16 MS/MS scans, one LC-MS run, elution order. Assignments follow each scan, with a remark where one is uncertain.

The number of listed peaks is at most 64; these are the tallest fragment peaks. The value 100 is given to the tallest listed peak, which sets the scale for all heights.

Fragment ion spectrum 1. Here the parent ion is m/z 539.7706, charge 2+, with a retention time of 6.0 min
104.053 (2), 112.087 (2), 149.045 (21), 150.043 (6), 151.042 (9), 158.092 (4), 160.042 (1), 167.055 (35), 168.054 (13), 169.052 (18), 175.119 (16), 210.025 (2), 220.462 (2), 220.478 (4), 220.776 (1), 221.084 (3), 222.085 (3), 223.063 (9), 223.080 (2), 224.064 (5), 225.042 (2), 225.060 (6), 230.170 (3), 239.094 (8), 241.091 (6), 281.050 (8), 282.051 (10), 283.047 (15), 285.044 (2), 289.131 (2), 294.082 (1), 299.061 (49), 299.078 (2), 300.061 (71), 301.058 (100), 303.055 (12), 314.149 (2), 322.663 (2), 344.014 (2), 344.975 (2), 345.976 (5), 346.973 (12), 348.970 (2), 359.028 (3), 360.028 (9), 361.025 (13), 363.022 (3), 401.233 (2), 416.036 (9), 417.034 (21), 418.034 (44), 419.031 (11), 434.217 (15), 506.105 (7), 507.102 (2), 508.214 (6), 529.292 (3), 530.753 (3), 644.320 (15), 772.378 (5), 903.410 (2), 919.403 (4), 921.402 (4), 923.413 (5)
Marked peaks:
y1 +R 175.119
y3 +QM 434.217
b2 +[TMT6plex]-GN 401.233
b3 +Q 529.292
b4 +D 644.320
b5 +Q 772.378
b6 +M 903.410
y1-17 158.092
y2-17 289.131
p-17^2+ 530.753
imm M 104.053
imm R-17 112.087
cleaved tag 230.170
Potential peptides:
1. [TMT6plex]-GNQDQMR as its M+1 isotope 0.60

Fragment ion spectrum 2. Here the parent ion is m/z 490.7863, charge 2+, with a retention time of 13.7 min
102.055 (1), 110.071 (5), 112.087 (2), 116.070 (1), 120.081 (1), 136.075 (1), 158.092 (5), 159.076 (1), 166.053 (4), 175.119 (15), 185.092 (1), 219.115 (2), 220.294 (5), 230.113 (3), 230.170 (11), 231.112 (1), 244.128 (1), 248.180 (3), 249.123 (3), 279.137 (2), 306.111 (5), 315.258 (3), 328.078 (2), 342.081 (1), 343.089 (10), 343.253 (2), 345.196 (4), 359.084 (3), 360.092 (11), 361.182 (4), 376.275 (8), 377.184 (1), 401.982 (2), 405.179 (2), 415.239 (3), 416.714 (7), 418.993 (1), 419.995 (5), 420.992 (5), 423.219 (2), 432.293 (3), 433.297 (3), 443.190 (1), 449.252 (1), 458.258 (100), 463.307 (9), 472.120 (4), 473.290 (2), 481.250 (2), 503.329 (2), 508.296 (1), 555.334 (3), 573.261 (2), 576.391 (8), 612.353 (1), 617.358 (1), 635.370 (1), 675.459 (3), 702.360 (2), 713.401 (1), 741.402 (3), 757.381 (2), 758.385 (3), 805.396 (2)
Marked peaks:
y1 +K[TMT6plex] 376.275
y2 +S 463.307
y3 +I 576.391
y4 +V 675.459
b2 +TG 159.076
b3 +M[Oxidation] 306.111
b4 +V 405.179
a4 377.184
cleaved tag 230.170
Potential peptides:
1. TGM[Oxidation]VISK[TMT6plex] 0.75

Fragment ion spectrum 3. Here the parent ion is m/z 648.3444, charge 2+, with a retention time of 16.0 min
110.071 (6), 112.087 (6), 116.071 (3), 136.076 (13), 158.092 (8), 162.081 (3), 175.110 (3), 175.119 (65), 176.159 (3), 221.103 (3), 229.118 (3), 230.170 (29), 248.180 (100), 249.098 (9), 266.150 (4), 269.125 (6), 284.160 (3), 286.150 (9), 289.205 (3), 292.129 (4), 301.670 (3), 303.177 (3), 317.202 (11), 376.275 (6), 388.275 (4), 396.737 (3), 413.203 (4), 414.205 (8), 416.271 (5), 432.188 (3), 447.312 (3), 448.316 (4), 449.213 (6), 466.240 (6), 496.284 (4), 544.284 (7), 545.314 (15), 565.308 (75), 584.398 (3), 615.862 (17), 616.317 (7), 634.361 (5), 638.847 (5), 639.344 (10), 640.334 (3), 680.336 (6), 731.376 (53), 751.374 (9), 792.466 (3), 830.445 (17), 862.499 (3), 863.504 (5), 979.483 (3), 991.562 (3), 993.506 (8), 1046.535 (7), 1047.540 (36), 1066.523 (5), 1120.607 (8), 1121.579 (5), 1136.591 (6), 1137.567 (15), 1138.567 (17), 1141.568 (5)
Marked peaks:
y1 +R 175.119
y2 +Q 303.177
y3 +Y 466.240
y4 +V 565.308
y5 +N[Deamidated] 680.336
y6 +A 751.374
y8 +VE 979.483
b1 +[TMT6plex]-S 317.202
b2 +V 416.271
b3 +E 545.314
b5 +AN[Deamidated] 731.376
b6 +V 830.445
b7 +Y 993.506
y1-17 158.092
y2-17 286.150
y3-17 449.213
a1 289.205
a2 388.275
int(VE) 229.118
int(YQ) 292.129
imm R-17 112.087
imm Y 136.076
cleaved tag 230.170
Potential peptides:
1. [TMT6plex]-SVEAN[Deamidated]VYQR 0.99

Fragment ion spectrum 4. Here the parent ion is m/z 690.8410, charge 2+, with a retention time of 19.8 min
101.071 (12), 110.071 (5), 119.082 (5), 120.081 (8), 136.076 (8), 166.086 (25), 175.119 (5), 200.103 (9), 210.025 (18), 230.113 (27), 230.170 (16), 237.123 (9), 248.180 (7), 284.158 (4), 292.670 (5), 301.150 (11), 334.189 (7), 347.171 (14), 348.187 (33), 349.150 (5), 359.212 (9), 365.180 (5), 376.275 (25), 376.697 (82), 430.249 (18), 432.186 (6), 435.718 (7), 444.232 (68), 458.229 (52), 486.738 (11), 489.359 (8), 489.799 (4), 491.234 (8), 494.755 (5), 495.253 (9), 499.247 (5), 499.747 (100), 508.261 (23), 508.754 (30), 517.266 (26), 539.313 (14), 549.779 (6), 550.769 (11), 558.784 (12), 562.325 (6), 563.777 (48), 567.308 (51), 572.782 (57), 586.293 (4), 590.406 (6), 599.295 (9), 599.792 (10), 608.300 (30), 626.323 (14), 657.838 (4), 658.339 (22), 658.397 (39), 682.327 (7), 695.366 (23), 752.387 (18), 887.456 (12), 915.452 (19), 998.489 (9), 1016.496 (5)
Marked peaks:
y1 +F 166.086
y2 +A 237.123
y3 +Q 365.180
b1 +[TMT6plex]-E 359.212
b2 +A 430.249
b3 +H 567.308
b4 +Q 695.366
b5 +G 752.387
b5^2+ 376.697
b6 +Y 915.452
b6^2+ 458.229
b7 +T 1016.496
b7^2+ 508.754
b8^2+ +Q 572.782
b9^2+ +A 608.300
y3-18 347.171
b7-18 998.489
b7-18^2+ 499.747
b8-18^2+ 563.777
b9-18^2+ 599.295
b9-17^2+ 599.792
a3 539.313
a6 887.456
p-17^2+ 682.327
int(QA) 200.103
int(TQ) 230.113
int(TQA) 301.150
int(QGY) 349.150
imm Q 101.071
imm H 110.071
imm F 120.081
imm Y 136.076
cleaved tag 230.170
Potential peptides:
1. [TMT6plex]-EAHQGYTQAF 0.99

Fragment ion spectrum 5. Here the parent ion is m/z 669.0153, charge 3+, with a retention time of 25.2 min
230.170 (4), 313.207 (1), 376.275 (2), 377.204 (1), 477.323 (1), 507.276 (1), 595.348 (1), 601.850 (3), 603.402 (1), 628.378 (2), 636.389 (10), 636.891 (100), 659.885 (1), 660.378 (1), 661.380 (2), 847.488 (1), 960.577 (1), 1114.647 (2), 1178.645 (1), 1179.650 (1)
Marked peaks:
y1 +K[TMT6plex] 376.275
y2 +T 477.323
b2 +[TMT6plex]-YN 507.276
cleaved tag 230.170
Potential peptides:
1. [TMT6plex]-YNPPN[Deamidated]GGPADTDVTK[TMT6plex] 0.55

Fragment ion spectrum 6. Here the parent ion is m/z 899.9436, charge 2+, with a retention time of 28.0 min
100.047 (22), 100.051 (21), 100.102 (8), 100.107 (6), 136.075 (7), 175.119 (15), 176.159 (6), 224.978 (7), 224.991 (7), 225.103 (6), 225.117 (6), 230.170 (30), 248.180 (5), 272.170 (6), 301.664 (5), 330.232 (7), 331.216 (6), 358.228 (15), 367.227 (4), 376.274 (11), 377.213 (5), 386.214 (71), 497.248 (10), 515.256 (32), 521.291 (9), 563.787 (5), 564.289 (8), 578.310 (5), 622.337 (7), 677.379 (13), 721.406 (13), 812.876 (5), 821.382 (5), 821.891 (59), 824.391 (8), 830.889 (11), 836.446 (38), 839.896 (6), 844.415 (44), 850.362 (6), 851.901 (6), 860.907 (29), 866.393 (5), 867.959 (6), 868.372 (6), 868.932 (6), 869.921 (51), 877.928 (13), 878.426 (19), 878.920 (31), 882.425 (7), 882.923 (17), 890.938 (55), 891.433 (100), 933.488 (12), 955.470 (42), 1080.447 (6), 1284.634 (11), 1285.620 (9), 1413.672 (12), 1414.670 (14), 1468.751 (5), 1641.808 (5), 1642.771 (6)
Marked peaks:
y1 +R 175.119
y2 +P 272.170
y4 +GG 386.214
y5 +E 515.256
y8 +SIE 844.415
b1 +[TMT6plex]-Q 358.228
b2 +Y 521.291
b3 +T 622.337
b4 +V 721.406
b6 +PD[Cation:Na] 955.470
b9 +SIE 1284.634
b10 +E 1413.672
y5-18 497.248
a1 330.232
p-18^2+ 890.938
p-17^2+ 891.433
imm Y 136.075
cleaved tag 230.170
b10 isotope 1414.670
Potential peptides:
1. [TMT6plex]-QYTVPDSIEEGGPR and a sodium ion in place of a proton (+21.982 Da), position not fixed by the fragments 0.90

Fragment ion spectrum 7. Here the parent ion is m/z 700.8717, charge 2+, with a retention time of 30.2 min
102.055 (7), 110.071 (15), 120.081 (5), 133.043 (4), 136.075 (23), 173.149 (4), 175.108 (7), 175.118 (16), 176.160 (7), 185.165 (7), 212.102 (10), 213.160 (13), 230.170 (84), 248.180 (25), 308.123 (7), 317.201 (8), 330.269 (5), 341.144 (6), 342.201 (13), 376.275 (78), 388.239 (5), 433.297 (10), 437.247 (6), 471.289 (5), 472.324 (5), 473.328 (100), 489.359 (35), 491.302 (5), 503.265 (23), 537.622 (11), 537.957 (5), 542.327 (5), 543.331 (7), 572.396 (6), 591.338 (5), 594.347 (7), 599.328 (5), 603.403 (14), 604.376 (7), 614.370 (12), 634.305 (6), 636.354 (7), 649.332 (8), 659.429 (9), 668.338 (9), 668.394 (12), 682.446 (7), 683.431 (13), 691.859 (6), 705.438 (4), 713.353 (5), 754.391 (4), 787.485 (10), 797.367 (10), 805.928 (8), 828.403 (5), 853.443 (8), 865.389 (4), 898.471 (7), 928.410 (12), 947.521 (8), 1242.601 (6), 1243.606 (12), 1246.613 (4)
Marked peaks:
y1 +K[TMT6plex] 376.275
y2 +P 473.328
y5 +MYM 898.471
b1 +[TMT6plex]-S 317.201
b2 +A 388.239
b3 +D 503.265
b4 +M 634.305
b5 +Y 797.367
b6 +M 928.410
p-18^2+ 691.859
imm Y 136.075
cleaved tag 230.170
Potential peptides:
1. [TMT6plex]-SADMYMPK[TMT6plex] 0.99

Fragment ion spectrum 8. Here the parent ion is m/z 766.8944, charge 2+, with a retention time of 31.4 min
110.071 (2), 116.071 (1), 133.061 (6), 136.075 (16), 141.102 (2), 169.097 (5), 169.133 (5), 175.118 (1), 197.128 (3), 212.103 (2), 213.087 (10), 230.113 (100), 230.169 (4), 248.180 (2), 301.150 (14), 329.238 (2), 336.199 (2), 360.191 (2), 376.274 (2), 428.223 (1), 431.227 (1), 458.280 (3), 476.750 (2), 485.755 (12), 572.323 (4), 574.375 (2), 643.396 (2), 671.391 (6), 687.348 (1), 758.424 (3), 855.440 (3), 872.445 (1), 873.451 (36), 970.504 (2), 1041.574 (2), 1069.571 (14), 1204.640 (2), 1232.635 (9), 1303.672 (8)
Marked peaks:
y1 +N 133.061
y2 +P 230.113
y3 +A 301.150
b1 +[TMT6plex]-V 329.238
b2 +E 458.280
b3 +N 572.323
b4 +V 671.391
b5 +S 758.424
b6 +D 873.451
b7 +P 970.504
b8 +V 1069.571
b9 +Y 1232.635
b10 +A 1303.672
y2-18 212.103
y2-17 213.087
b6-18 855.440
a4 643.396
a8 1041.574
a9 1204.640
int(AP-28) 141.102
int(AP) 169.097
int(PV-28) 169.133
int(PV) 197.128
int(PVY) 360.191
int(PVYA) 431.227
imm Y 136.075
cleaved tag 230.169
Potential peptides:
1. [TMT6plex]-VENVSDPVYAPN 0.99

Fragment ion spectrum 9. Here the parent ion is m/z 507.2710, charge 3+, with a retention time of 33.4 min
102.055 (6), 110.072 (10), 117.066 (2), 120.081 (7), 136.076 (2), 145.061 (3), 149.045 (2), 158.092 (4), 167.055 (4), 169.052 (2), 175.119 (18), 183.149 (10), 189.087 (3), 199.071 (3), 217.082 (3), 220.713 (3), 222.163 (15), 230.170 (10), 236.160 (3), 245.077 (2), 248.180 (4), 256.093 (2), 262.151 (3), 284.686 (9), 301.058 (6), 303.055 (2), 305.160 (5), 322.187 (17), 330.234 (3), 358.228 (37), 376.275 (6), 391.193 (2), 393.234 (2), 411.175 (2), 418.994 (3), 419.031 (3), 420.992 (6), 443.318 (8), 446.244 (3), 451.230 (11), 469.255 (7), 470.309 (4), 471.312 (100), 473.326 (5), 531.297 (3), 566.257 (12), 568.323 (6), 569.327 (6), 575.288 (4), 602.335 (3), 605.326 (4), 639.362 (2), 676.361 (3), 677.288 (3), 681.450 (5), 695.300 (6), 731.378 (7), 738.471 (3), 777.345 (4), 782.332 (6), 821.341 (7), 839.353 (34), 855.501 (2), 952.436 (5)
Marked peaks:
y1 +R 175.119
y2 +F 322.187
y3 +E 451.230
y4 +D 566.257
y5 +E 695.300
y6 +S 782.332
y7 +G 839.353
y8 +I 952.436
b1 +[TMT6plex]-Q 358.228
b2 +I 471.312
b4 +PI 681.450
b5 +G 738.471
y1-17 158.092
y2-17 305.160
y5-18 677.288
y7-18 821.341
y7-18^2+ 411.175
a1 330.234
a2 443.318
int(GS-28) 117.066
int(GS) 145.061
int(SE-28) 189.087
int(SE-18) 199.071
int(SE) 217.082
int(ED) 245.077
imm E 102.055
imm F 120.081
cleaved tag 230.170
Potential peptides:
1. [TMT6plex]-QIPIGSEDEFR 0.99

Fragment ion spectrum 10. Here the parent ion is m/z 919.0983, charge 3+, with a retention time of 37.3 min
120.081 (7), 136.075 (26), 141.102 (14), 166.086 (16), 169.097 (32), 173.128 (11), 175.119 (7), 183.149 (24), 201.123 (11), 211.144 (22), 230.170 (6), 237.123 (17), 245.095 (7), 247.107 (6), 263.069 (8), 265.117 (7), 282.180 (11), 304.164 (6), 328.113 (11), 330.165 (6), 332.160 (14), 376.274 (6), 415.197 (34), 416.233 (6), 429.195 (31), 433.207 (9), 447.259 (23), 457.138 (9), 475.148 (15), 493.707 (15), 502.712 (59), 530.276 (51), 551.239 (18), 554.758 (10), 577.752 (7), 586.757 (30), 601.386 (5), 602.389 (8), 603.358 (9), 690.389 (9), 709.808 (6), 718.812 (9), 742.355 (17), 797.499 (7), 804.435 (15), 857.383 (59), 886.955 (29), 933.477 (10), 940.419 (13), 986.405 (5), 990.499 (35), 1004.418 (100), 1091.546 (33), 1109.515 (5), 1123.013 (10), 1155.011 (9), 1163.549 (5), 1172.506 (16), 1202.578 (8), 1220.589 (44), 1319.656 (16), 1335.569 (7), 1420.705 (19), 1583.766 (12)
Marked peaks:
y1 +F 166.086
y2 +A 237.123
y4 +PI 447.259
y5 +R 603.358
y6 +S 690.389
y7 +N 804.435
y8 +E 933.477
y9 +G 990.499
y10 +T 1091.546
y11 +E 1220.589
y12 +V 1319.656
y13 +T 1420.705
y14 +Y 1583.766
b2 +[TMT6plex]-GE 416.233
b3 +N 530.276
b5 +PD 742.355
b6 +D 857.383
b7 +M[Oxidation] 1004.418
b9 +PA 1172.506
b10 +Y 1335.569
b19^2+ 1155.011
y11-18 1202.578
b7-64 940.419
b7-18 986.405
int(PA-28) 141.102
int(PA) 169.097
int(TV-28) 173.128
int(PI-28) 183.149
int(TV) 201.123
int(PI) 211.144
int(M[Oxidation]P) 245.095
int(YT-18) 247.107
int(DM[Oxidation]) 263.069
int(YT) 265.117
int(PIA) 282.180
int(PDD) 328.113
int(TVE) 330.165
int(PAY) 332.160
int(PAYT) 433.207
int(PDDM[Oxidation]) 475.148
imm F 120.081
imm Y 136.075
cleaved tag 230.170
Potential peptides:
1. [TMT6plex]-GENPDDM[Oxidation]PAYTVETGENSRPIAF 0.99

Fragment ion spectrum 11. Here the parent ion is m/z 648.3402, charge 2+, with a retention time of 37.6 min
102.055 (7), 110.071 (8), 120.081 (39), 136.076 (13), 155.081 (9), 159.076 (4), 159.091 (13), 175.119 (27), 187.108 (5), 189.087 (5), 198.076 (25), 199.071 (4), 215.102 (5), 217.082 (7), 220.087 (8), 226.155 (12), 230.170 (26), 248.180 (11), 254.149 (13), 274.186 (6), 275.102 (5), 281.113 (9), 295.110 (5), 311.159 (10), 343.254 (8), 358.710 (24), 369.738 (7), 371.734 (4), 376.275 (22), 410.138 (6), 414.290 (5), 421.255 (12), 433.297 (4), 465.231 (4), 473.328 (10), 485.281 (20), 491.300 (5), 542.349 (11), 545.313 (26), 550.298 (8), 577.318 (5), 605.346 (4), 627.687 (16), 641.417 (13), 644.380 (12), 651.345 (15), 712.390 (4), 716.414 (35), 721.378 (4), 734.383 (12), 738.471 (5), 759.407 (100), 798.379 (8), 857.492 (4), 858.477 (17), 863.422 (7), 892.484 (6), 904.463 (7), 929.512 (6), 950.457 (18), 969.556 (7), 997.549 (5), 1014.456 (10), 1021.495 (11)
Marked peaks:
y2 +FD 281.113
b2 +[TMT6plex]-AL 414.290
b3 +Q 542.349
b4 +V 641.417
b6 +TD 857.492
b8-18 997.549
imm F 120.081
cleaved tag 230.170
Potential peptides:
1. [TMT6plex]-ALQVTDGTFD 0.70

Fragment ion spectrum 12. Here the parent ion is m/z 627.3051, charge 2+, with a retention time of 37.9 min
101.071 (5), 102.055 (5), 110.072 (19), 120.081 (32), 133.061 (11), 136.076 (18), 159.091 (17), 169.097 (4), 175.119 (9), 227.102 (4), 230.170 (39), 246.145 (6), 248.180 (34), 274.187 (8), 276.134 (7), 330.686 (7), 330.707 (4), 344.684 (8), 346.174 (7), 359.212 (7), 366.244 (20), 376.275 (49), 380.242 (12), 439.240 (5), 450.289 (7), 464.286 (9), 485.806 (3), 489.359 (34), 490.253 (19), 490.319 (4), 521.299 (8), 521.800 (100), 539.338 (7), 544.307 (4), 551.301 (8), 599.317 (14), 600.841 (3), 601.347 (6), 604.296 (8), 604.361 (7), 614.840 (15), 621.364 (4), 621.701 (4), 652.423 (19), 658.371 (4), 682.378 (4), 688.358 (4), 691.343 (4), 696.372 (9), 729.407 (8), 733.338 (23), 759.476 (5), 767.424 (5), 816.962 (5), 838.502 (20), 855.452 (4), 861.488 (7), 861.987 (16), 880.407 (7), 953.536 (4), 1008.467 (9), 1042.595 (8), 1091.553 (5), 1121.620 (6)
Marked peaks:
y1 +N 133.061
y2 +I 246.145
b4 604.296
b5 +E 733.338
b6 +F 880.407
b7 +Q 1008.467
imm Q 101.071
imm E 102.055
imm F 120.081
cleaved tag 230.170
Potential peptides:
1. [TMT6plex]-DAGMEFQIN 0.65

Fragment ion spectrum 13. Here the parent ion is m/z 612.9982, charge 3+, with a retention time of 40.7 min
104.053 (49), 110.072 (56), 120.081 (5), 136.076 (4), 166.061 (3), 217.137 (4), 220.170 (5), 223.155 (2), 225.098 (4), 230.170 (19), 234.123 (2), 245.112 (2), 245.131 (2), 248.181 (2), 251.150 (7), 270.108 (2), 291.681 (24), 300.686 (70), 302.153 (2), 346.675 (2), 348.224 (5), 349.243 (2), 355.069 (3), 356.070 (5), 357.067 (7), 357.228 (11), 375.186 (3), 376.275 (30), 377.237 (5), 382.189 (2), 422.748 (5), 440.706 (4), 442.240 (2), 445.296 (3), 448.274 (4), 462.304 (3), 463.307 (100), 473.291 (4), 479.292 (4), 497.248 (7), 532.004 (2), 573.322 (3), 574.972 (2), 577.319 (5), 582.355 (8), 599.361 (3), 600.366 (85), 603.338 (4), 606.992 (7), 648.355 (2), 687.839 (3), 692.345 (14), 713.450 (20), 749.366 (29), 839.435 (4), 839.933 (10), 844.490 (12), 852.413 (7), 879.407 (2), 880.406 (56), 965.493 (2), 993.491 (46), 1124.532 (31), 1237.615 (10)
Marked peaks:
y1 +K[TMT6plex] 376.275
y2 +S 463.307
y3 +H 600.366
y3^2+ 300.686
y4 +I 713.450
y4^2+ 357.228
y5 +M 844.490
y5^2+ 422.748
y6^2+ +L 479.292
y8^2+ +GM 573.322
b1 +[TMT6plex]-F 377.237
b2 +A 448.274
b3 +E 577.319
b4 +D 692.345
b5 +G 749.366
b6 +M 880.406
b7 +L 993.491
b8 +M 1124.532
b9 +I 1237.615
b10^2+ +H 687.839
y2-18 445.296
y2-18^2+ 223.155
y3-18 582.355
y3-18^2+ 291.681
y4-18^2+ 348.224
a1 349.243
a6 852.413
a7 965.493
p-18^3+ 606.992
int(ML-28) 217.137
int(HS) 225.098
int(ML) 245.131
int(IH) 251.150
int(GML) 302.153
int(MIH) 382.189
imm M 104.053
imm H 110.072
imm F 120.081
cleaved tag 230.170
Potential peptides:
1. [TMT6plex]-FAEDGMLMIHSK[TMT6plex] 0.99

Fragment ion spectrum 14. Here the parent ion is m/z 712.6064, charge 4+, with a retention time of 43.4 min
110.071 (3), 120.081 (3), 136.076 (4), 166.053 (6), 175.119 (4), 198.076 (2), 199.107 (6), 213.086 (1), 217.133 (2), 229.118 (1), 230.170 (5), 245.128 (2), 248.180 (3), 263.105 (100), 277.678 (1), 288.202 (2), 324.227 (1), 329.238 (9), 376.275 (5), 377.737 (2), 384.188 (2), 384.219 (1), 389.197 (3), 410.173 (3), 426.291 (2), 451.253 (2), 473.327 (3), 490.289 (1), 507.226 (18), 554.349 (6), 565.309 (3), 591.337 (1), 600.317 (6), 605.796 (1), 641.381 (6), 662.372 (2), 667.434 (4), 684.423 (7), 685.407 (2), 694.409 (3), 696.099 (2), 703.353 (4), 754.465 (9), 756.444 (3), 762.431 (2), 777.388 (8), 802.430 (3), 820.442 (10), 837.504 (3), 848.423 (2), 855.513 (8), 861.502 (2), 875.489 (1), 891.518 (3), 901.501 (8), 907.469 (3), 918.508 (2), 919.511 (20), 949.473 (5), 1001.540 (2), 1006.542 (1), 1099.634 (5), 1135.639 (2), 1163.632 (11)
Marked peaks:
y1 +R 175.119
y4 +IYN 565.309
y6 +PD 777.388
y6^2+ 389.197
y7 +A 848.423
y8 +T 949.473
b2 +[TMT6plex]-PV 426.291
b3 +Q 554.349
b4 +L 667.434
b5 +S 754.465
b7-17 891.518
imm Y 136.076
cleaved tag 230.170
Potential peptides:
1. [TMT6plex]-PVQLSPGC[Carbamidomethyl]C[Carbamidomethyl]GESGLGAVTAPDIYNR 0.90

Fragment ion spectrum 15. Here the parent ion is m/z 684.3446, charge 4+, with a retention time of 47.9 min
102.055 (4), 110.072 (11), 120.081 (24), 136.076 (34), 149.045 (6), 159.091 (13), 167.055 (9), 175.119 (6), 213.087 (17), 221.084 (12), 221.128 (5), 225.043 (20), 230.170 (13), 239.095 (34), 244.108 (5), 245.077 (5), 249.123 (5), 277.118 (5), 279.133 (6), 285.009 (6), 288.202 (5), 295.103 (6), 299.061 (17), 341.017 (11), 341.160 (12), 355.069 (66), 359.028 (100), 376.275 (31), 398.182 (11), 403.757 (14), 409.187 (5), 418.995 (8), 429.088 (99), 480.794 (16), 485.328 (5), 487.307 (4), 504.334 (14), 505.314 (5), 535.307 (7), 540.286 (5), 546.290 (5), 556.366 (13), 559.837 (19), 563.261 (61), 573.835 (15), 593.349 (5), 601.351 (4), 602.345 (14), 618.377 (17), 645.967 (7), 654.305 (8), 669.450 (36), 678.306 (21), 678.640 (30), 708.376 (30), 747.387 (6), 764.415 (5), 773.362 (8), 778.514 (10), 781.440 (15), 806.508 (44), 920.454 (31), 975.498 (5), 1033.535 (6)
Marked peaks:
y1 +K[TMT6plex] 376.275
y2 +Q 504.334
y3 +N 618.377
y4 +Y 781.440
b3 +[TMT6plex]-SLY 593.349
b4 +D 708.376
b6 +PD 920.454
b7 +L 1033.535
y2-17 487.307
y3-17 601.351
y4-17 764.415
imm E 102.055
imm F 120.081
imm Y 136.076
cleaved tag 230.170
Potential peptides:
1. [TMT6plex]-SLYDPDLATFEEDEVYNQK[TMT6plex] 0.90

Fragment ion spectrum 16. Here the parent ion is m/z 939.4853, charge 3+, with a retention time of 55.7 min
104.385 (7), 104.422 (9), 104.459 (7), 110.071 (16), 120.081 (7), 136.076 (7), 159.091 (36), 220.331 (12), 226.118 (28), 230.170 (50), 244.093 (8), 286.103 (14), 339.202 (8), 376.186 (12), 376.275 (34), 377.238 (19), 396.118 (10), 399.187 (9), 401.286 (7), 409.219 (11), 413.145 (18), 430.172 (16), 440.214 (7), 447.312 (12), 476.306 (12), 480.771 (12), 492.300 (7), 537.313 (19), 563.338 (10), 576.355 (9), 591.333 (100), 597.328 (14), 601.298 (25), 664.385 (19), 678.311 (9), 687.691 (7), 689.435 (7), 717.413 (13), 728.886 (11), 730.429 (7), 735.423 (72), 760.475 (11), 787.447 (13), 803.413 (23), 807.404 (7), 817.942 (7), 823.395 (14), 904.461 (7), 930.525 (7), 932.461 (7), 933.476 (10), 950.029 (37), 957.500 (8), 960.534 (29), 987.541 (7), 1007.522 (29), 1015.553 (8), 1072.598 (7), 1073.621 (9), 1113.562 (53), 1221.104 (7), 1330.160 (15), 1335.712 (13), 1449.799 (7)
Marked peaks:
y1 +K[TMT6plex] 376.275
y3 +AE 576.355
y6 +PAW 930.525
y7 +G 987.541
y16^2+ 1007.522
y18^2+ +PD 1113.562
b1 +[TMT6plex]-F 377.238
b2 +V 476.306
b3 +D 591.333
b5 +PD 803.413
b6 +T 904.461
b12^2+ 823.395
a3 563.338
p-18^3+ 933.476
int(AGP) 226.118
int(IAGP) 339.202
imm H 110.071
imm F 120.081
imm W 159.091
cleaved tag 230.170
Potential peptides:
1. [TMT6plex]-FVDPDTPWAHLDIAGPAWAEK[TMT6plex] plus a sodium ion in place of a proton (+21.982 Da), site not determined 0.90

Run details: The material is from Oceanidesulfovibrio marinus. Cells lysed by sonication in 8 M urea; reduced, alkylated, trypsin digested; TMT labelled, pooled; high-pH reverse-phase fractionation; nanoLC-MS/MS on Q Exactive Plus, NSI positive mode, data-dependent acquisition. The sample: run type: fraction series; strain: CS1; material: cells. Digestion of the proteins employed trypsin. MS2 spectra: HCD, acquired on Q Exactive Plus.